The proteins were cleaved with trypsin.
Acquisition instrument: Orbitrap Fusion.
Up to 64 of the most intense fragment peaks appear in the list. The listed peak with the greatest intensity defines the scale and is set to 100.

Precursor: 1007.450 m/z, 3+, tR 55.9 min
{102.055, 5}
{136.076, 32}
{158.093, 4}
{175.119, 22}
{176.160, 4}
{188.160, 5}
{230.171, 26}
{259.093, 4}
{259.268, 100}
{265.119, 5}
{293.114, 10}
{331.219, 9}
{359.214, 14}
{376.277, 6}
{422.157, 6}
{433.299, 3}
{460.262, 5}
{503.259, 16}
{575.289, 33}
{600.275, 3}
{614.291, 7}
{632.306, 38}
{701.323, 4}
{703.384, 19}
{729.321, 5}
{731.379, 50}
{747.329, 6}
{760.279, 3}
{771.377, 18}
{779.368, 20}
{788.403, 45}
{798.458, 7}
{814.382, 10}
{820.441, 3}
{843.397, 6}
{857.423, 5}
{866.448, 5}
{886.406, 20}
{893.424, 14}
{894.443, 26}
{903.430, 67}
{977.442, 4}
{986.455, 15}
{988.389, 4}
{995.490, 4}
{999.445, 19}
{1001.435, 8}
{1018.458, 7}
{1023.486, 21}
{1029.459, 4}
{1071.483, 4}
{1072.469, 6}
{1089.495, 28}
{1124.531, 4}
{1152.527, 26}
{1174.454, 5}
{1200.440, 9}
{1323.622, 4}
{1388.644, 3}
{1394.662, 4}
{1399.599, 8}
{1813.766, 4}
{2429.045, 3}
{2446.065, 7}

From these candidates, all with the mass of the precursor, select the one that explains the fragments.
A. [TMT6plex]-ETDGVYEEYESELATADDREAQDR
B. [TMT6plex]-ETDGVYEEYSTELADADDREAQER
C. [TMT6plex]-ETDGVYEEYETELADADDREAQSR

Answer: B
b and y ions matched to peaks: 11 for A, 17 for B and 11 for C.

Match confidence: 95%
Peak labels:
102.055  Imm-E
136.076  Imm-Y
158.093  y1-NH3
175.119  y1
230.171  tag ion
259.093  int(EE)
265.119  int(YE-CO)
293.114  int(YE)
331.219  a1
359.214  b1
422.157  int(YEE)
460.262  b2
503.259  y4
575.289  b3
632.306  b4
703.384  a5
731.379  b5
771.377  y6-NH3
788.403  y6
866.448  a6
886.406  y7-NH3
894.443  b6
903.430  y7
995.490  a7
999.445  y17++
1018.458  y8
1023.486  b7
1071.483  y9-H2O
1072.469  y9-NH3
1089.495  y9
1124.531  a8
1152.527  b8
1388.644  y12
2429.045  y21-NH3
2446.065  y21